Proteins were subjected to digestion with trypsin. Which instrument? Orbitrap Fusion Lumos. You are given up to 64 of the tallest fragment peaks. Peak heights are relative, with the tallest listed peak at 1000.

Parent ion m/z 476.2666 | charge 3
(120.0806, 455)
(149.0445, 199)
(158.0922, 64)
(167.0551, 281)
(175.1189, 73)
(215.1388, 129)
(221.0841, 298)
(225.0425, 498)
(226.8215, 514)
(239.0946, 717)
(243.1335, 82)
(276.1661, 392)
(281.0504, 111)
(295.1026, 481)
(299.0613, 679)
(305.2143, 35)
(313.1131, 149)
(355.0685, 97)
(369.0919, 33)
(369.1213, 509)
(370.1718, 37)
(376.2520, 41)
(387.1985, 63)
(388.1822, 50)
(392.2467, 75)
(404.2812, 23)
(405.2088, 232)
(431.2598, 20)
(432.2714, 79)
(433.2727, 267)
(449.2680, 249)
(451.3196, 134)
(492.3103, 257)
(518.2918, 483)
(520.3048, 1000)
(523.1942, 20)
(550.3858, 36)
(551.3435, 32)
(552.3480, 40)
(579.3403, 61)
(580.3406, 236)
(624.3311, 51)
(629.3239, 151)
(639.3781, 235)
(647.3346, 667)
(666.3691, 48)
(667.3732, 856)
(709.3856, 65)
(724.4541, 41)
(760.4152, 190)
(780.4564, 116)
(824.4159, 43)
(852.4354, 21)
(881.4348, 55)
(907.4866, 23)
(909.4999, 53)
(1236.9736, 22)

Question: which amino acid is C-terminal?
Arginine [R].

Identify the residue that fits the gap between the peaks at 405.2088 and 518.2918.
The interval measures 113.0830 and matches leucine or isoleucine (L/I), residue mass 113.0841.

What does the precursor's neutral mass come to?
Using (m/z − 1.00728) × 3, the mass is 1425.778 Da.

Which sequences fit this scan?
(+304.21)-SGAFLEIETR (confidence 99%)

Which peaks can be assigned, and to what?
y1	175.1189
y2	276.1661
y3	405.2088
y4	518.2918
y5	647.3346
y6	760.4152
y7	907.4866
b1	392.2467
b2	449.2680
b3	520.3048
b4	667.3732
b5	780.4564
b6	909.4999
y1-NH3	158.0922
y3-H2O	387.1985
y3-NH3	388.1822
y5-H2O	629.3239
b2-H2O	431.2598
a3	492.3103
a4	639.3781
int. LE-CO	215.1388
int. LE	243.1335
imm. F	120.0806
whole tag	305.2143